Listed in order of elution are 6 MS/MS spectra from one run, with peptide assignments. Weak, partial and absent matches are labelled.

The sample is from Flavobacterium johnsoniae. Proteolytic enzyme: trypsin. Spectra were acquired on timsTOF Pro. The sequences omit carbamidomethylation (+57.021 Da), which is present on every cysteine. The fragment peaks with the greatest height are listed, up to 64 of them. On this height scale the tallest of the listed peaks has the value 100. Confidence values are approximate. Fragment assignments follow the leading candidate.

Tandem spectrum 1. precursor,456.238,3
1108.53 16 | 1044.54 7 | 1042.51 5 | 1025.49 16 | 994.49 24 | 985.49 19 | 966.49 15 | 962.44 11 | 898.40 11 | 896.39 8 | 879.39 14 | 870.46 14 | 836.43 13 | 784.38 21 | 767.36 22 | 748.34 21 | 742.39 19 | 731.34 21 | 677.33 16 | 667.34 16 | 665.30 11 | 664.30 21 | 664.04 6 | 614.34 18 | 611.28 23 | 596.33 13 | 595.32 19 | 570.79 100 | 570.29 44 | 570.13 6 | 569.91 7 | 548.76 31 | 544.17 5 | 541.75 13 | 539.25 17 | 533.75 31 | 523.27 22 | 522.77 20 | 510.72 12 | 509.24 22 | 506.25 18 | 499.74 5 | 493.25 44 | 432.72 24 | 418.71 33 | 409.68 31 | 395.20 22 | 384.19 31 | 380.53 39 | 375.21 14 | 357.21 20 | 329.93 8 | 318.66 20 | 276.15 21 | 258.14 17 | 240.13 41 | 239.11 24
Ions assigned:
| m/z | ion |
|---|---|
| 742.39 | y6 |
| 870.46 | y7 |
| 985.49 | y8 |
| 493.25 | y8++ |
| 1042.51 | y9 |
| 570.29 | y10++ |
| 258.14 | y2-H2O |
| 357.21 | y3-H2O |
| 595.32 | y5-H2O |
| 1025.49 | y9-NH3 |
Putative peptide: INPGDKEHTVEK
Reliability: 0.90
Modified residues: none
Monoisotopic mass: 1365.6888 Da

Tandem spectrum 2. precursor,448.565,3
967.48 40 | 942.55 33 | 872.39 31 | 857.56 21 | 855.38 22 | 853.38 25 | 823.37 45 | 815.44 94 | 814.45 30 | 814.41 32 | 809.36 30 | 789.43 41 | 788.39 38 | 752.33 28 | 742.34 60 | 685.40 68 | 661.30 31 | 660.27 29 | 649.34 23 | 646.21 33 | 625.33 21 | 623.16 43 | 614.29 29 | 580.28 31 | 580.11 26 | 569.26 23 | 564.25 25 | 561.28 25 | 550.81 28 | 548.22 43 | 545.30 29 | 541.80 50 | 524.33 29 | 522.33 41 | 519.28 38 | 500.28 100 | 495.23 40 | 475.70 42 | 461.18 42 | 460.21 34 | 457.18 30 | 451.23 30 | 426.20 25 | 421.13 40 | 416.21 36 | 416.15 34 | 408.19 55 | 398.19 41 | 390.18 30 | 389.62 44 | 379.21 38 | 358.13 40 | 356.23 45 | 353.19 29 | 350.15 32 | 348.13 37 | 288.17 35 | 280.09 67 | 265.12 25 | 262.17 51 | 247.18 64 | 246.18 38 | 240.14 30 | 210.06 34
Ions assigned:
| m/z | ion |
|---|---|
| 246.18 | y2 |
| 522.33 | y4 |
| 685.40 | y5 |
| 814.45 | y6 |
| 942.55 | y7 |
| 500.28 | y8++ |
| 550.81 | y9++ |
| 541.80 | y9-H2O++ |
Putative peptide: DQTGKEYYIVK
Reliability: 0.90
Modified residues: none
Monoisotopic mass: 1342.6769 Da

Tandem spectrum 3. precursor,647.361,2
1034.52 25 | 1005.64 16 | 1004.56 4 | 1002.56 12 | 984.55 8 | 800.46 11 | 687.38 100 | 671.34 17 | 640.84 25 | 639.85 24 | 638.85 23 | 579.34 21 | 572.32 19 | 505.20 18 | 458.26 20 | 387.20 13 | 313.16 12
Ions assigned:
| m/z | ion |
|---|---|
| 687.38 | y6 |
| 800.46 | y7 |
| 1002.56 | y9 |
| 1034.52 | b9 |
| 458.26 | y4-H2O |
| 984.55 | y9-H2O |
| 638.85 | parent-NH3++ |
Putative peptide: KYTTLPNTDIK
Reliability: 0.45
Alternatives: KYTTIPNTDIK (prob. 0.45)

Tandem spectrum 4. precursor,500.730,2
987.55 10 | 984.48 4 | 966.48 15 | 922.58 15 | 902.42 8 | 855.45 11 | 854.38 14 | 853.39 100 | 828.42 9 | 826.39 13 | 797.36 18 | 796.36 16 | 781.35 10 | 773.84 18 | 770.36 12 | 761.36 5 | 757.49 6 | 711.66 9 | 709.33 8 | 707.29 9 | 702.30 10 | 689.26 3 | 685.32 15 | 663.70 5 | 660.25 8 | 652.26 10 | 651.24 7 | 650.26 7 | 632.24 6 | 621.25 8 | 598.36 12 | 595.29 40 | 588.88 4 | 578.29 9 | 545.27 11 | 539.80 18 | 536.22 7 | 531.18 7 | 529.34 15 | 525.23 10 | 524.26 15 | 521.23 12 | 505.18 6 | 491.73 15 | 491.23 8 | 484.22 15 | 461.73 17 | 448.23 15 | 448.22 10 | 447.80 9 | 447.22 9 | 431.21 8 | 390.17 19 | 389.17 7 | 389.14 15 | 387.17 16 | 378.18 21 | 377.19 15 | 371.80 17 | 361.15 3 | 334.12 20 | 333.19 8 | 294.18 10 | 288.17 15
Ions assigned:
| m/z | ion |
|---|---|
| 333.19 | y2 |
| 448.22 | y3 |
| 595.29 | y4 |
| 709.33 | y5 |
| 796.36 | y6 |
| 853.39 | y7 |
| 390.17 | y6-NH3++ |
| 389.14 | b4-NH3 |
| 536.22 | b5-NH3 |
| 650.26 | b6-H2O |
| 651.24 | b6-NH3 |
| 491.73 | parent-H2O++ |
Putative peptide: FGSNFDWK
Reliability: 0.99
Modified residues: none
Monoisotopic mass: 999.4450 Da
Species: Flavobacterium johnsoniae

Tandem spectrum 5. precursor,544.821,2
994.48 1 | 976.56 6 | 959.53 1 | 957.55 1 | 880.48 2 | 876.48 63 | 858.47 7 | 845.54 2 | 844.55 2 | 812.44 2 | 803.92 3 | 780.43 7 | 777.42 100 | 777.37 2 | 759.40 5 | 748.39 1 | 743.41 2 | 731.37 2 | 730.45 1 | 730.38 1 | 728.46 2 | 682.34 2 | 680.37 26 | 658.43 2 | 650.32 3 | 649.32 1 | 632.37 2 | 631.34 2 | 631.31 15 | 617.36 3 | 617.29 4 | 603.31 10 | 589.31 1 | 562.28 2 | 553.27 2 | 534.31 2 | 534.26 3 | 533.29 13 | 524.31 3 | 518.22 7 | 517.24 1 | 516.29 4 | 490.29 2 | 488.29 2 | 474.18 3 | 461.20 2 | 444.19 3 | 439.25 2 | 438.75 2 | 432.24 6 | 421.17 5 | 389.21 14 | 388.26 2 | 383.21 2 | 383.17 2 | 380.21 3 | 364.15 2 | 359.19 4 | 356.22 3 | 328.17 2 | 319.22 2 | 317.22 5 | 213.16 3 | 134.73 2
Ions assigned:
| m/z | ion |
|---|---|
| 317.22 | y3 |
| 432.24 | y4 |
| 533.29 | y5 |
| 680.37 | y6 |
| 777.42 | y7 |
| 389.21 | y7++ |
| 876.48 | y8 |
| 438.75 | y8++ |
| 213.16 | b2 |
| 759.40 | y7-H2O |
| 380.21 | y7-H2O++ |
| 858.47 | y8-H2O |
| 957.55 | y9-H2O |
| 364.15 | int FTD |
| 421.17 | int FTDG |
| 461.20 | int PFTD |
| 518.22 | int PFTDG |
| 631.31 | int PFTDGI |
| 439.25 | y8++ isotope |
Putative peptide: IVVPFTDGIK
Reliability: 0.99
Modified residues: none
Monoisotopic mass: 1087.6277 Da
Species: Flavobacterium johnsoniae

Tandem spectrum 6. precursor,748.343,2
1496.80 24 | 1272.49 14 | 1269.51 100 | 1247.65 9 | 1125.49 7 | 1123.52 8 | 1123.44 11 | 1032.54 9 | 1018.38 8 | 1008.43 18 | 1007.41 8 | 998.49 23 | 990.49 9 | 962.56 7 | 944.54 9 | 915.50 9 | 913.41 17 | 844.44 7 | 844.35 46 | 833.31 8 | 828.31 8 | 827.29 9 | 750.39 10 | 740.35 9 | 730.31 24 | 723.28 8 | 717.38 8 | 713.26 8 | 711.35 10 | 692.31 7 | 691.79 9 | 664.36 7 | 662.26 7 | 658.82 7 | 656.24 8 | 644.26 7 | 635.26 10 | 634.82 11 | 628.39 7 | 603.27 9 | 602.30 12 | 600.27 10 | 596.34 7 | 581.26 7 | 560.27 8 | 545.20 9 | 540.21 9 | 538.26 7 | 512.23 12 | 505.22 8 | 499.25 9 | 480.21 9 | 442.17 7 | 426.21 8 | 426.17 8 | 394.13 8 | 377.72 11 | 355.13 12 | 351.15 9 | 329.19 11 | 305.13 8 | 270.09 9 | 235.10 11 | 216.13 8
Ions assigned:
| m/z | ion |
|---|---|
| 512.23 | y4 |
| 730.31 | y6 |
| 844.35 | y7 |
| 1007.41 | y8 |
| 1269.51 | y10 |
| 635.26 | y10++ |
| 691.79 | y11++ |
| 581.26 | y5-H2O |
| 426.17 | int FDY |
| 540.21 | int FDYN |
Putative peptide: LLFDYNMSSYDK
Reliability: 0.99
Modified residues: none
Monoisotopic mass: 1494.6701 Da
Species: Flavobacterium johnsoniae